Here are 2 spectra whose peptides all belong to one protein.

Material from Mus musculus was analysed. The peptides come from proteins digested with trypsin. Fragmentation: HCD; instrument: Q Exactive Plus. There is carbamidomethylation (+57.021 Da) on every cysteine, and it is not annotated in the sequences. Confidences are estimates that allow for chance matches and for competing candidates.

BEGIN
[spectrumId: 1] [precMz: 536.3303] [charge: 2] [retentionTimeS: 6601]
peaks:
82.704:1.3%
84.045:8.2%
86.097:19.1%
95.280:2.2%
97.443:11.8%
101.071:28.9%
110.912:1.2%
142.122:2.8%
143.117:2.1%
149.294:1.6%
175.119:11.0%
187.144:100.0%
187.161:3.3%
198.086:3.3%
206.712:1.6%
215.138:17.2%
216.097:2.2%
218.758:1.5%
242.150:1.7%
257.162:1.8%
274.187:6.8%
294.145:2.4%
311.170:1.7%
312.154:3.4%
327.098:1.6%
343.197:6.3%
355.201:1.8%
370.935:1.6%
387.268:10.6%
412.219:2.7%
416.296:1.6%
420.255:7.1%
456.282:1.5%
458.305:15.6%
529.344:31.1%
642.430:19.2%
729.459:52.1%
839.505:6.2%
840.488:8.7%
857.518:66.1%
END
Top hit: TIQSLAAIVR, confident, 99%
Matched peaks:
84.05 imm. Q-NH3
86.10 imm. L/I
101.07 imm. Q
175.12 y1
187.14 a2
198.09 internal QS-H2O
215.14 b2
216.10 internal QS
242.15 internal IQ
257.16 y2-NH3
274.19 y2
343.20 b3
387.27 y3
412.22 b4-H2O
420.26 y8-H2O++
458.31 y4
529.34 y5
642.43 y6
729.46 y7
839.51 y8-H2O
840.49 y8-NH3
857.52 y8

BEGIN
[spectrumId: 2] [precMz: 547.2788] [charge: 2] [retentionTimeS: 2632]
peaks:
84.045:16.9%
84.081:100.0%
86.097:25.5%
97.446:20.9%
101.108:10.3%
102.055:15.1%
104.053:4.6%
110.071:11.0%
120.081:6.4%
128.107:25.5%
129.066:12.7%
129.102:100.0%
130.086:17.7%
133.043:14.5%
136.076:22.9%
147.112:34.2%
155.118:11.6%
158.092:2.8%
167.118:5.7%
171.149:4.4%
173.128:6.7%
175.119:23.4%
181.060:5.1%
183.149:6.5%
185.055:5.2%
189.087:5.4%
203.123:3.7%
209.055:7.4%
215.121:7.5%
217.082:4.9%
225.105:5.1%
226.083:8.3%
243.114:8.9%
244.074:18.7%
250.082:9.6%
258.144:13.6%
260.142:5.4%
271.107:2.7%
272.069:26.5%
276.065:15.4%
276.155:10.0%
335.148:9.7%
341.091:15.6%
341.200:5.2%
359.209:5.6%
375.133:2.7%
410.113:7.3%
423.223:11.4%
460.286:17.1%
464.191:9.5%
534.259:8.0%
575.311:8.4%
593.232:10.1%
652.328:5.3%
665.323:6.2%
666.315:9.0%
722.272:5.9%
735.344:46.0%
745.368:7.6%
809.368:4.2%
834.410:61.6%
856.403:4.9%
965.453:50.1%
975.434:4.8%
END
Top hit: KMVCDVVSR, confident, 99%
Matched peaks:
84.08 imm. K-NH3
101.11 a1
104.05 imm. M
133.04 imm. C(cam)
158.09 y1-NH3
175.12 y1
243.11 b2-NH3
260.14 b2
341.20 b3-H2O
359.21 b3
375.13 internal VCD
460.29 y4
575.31 y5
735.34 y6
834.41 y7
965.45 y8

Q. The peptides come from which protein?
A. Guanine nucleotide-binding protein G(o) subunit alpha (Gnao1, P18872).

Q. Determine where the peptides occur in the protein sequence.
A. TIQSLAAIVR (77-86), KMVCDVVSR (105-113).

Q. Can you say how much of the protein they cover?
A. 5% coverage, from 19 of 354 residues.